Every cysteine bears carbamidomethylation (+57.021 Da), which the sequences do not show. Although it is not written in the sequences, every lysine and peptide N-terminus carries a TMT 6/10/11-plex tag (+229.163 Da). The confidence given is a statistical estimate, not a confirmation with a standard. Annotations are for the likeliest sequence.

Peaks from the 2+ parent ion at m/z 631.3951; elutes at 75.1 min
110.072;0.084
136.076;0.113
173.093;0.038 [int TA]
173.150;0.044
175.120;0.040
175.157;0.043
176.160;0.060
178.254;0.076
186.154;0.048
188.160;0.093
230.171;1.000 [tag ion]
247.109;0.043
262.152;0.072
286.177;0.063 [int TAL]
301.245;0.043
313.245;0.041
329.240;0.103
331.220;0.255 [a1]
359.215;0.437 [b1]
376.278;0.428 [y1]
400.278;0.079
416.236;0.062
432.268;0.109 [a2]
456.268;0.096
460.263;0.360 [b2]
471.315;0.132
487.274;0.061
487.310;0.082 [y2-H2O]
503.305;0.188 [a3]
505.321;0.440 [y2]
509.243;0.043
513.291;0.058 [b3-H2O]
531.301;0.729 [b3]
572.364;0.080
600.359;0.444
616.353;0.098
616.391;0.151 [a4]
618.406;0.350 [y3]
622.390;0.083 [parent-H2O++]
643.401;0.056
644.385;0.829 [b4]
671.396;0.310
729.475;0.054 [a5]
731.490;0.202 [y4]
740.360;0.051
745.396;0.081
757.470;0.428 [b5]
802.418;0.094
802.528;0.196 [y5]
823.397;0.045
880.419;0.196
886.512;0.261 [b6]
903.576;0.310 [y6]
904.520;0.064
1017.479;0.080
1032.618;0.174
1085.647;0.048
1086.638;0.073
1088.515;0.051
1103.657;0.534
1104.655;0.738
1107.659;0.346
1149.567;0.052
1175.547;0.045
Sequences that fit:
1) ETALIEK, 0.99
Modified residues: only the fixed ones
Precursor error: +4.9 ppm
Share of listed intensity explained: 58%
Bonds covered: 6 of 6
From protein: Selenocysteine-specific elongation factor (Dhaf_4266, B8FUK1)
Species: Desulfitobacterium hafniense
Neutral mass: 1260.776 Da
Order not shown by the fragments: none
Probably co-isolated: VAAEAIQSGDLSAHGM(ox)SVYESR [z=4] - y1 175.120, y2 262.152, b2 400.278, b3 471.315, b4 600.359, b5 671.396, y6 740.360

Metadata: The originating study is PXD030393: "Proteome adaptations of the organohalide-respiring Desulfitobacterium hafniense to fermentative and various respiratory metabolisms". Sampled organism(s): Desulfitobacterium hafniense DCB-2. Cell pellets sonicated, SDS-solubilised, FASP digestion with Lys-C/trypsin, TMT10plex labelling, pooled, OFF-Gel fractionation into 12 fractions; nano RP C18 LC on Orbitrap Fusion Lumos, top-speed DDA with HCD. Recorded for this sample: strain: DCB-2; material: cells; extract: OFF-Gel peptide fraction; fraction: 02. The proteins underwent trypsin digestion. Run on Orbitrap Fusion Lumos, fragmented with HCD.